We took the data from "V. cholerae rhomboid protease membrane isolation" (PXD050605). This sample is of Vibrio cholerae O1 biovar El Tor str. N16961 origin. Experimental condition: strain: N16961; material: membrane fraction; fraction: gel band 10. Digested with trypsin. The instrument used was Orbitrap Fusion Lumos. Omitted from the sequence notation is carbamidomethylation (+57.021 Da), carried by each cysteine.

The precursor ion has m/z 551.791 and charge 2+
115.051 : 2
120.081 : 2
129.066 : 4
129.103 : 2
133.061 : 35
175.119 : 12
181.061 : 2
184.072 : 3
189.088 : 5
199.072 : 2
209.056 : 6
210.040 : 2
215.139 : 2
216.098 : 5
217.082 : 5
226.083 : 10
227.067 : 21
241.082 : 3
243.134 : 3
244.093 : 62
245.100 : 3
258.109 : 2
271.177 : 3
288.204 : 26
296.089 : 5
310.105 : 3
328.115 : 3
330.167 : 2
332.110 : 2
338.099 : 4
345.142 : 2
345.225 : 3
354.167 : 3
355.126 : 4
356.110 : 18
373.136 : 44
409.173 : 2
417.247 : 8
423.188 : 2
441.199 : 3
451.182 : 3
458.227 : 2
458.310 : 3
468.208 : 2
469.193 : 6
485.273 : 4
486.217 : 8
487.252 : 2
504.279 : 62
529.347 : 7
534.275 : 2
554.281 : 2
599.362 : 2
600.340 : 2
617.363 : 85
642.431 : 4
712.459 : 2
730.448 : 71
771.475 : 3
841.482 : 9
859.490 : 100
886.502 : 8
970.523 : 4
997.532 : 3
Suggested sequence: DQELLSEIR
Conf.: high
Mods: none
Chemical formula: C46H79N13O18
Monoisotopic mass: 1101.5666 Da
Backbone bonds with an ion: 7 of 8
Taxon: Vibrio cholerae
Identified fragments: 175.119 y1+, 288.204 y2+, 417.247 y3+, 504.279 y4+, 617.363 y5+, 730.448 y6+, 859.490 y7+, 244.093 b2+, 373.136 b3+, 486.217 b4+, 271.177 y2-NH3+, 487.252 y4-NH3+, 600.340 y5-NH3+, 841.482 y7-H2O+, 970.523 y8-NH3+, 485.273 y8-H2O++, 226.083 b2-H2O+, 227.067 b2-NH3+, 355.126 b3-H2O+, 356.110 b3-NH3+, 468.208 b4-H2O+, 469.193 b4-NH3+, 216.098 a2+, 345.142 a3+, 458.227 a4+, 189.088 SE-CO internal, 199.072 SE-H2O internal, 215.139 EL-CO internal, 217.082 SE internal, 243.134 EL internal, 258.109 QE internal, 330.167 LSE internal